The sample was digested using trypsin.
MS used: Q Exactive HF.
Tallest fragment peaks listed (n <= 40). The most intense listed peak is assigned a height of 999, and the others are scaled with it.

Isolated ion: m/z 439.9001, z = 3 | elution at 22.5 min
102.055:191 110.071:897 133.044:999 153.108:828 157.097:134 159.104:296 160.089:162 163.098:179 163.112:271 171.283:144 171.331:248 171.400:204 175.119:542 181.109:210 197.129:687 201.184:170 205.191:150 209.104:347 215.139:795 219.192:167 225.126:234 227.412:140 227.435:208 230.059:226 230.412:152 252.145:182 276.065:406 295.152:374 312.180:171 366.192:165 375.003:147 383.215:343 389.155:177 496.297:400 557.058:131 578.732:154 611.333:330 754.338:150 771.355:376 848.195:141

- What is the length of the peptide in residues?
  Residue count: 8.

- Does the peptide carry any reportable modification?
  Yes, it bears an iTRAQ 8-plex tag on the N-terminus and carbamidomethylation on C3.

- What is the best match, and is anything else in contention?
  #1 (itraq8)-ELC(cam)DIAHR	0.99

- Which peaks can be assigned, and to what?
  imm C(cam) = 133.044; imm H = 110.071; y1 = 175.119; y4 = 496.297; y6 = 771.355; y2-NH3 = 295.152; y3 = 383.215; y5 = 611.333; imm E = 102.055; y2 = 312.180; y3-NH3 = 366.192; y6-NH3 = 754.338

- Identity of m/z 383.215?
  mz=383.215; ion=y3; description=the last 3 residues (AHR), charge 1+